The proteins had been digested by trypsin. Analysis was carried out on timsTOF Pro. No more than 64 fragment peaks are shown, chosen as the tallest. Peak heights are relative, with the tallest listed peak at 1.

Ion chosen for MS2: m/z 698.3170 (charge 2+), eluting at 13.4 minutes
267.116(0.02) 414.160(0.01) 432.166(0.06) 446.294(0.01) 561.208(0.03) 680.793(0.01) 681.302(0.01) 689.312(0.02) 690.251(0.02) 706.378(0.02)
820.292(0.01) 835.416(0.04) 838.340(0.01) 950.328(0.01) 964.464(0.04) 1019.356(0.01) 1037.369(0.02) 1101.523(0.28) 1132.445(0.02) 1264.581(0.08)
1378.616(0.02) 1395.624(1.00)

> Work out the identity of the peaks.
[(446.294, "y4"), (706.378, "y6"), (835.416, "y7"), (964.464, "y8"), (1101.523, "y9"), (1264.581, "y10"), (432.166, "b3"), (561.208, "b4"), (690.251, "b5"), (950.328, "b7"), (1037.369, "b8"), (414.160, "b3-H2O"), (1019.356, "b8-H2O"), (1132.445, "b9-H2O"), (267.116, "a2"), (689.312, "precursor-H2O++"), (1395.624, "precursor")]

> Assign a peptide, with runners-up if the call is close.
1. MYHEEMESLVK (0.99)

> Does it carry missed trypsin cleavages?
There are none.

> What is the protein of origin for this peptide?
Saccharopine dehydrogenase (Amuc_0148, B2ULU8), residues 230 to 240.

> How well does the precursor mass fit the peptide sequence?
Error in ppm: -1.1 (calculated m/z 698.3178).